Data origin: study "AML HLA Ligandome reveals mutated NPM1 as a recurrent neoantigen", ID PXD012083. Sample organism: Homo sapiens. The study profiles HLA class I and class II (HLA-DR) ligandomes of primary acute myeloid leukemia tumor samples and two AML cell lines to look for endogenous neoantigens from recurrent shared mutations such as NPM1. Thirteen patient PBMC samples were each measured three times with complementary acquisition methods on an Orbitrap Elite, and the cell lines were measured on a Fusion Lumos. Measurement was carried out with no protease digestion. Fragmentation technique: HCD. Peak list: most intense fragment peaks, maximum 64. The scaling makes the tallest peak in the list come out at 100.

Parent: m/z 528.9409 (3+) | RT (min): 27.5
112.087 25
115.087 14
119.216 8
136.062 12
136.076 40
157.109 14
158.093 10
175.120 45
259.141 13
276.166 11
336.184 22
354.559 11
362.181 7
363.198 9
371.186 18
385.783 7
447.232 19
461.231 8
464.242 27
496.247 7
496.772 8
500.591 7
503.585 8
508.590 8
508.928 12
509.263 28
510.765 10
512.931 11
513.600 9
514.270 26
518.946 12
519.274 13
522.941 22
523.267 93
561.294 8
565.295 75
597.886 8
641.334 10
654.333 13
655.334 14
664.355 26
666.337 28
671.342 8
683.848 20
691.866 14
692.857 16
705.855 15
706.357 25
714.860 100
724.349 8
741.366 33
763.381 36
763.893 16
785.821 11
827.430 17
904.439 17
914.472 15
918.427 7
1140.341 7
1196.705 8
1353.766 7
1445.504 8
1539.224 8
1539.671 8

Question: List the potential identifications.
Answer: RPSSSRSYVTTSTR - almost certain

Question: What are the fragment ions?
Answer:
175.120,y1+ +R
276.166,y2+ +T
363.198,y3+ +S
464.242,y4+ +T
565.295,y5+ +T
664.355,y6+ +V
827.430,y7+ +Y
914.472,y8+ +S
666.337,y12++
714.860,y13++ +P
336.184,b6++
461.231,b8++ +SY
510.765,b9++ +V
561.294,b10++ +T
655.334,b12++ +TS
705.855,b13++ +T
157.109,y1-H2O+
158.093,y1-NH3+
259.141,y2-NH3+
706.357,y13-NH3++
654.333,b6-NH3+
741.366,b7-NH3+
371.186,b7-NH3++
904.439,b8-NH3+
522.941,p-H2O+++
523.267,p-NH3+++
112.087,immonium R-NH3
136.076,immonium Y

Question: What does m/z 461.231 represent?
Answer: At m/z 461.231: b8++, corresponding to the first 8 residues (RPSSSRSY), charge 2+.

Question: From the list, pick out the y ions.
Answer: y1, y2, y3, y4, y5, y6, y7, y8, y12 and y13.

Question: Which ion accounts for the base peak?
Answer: m/z 714.860: y13++, the last 13 residues (PSSSRSYVTTSTR), charge 2+.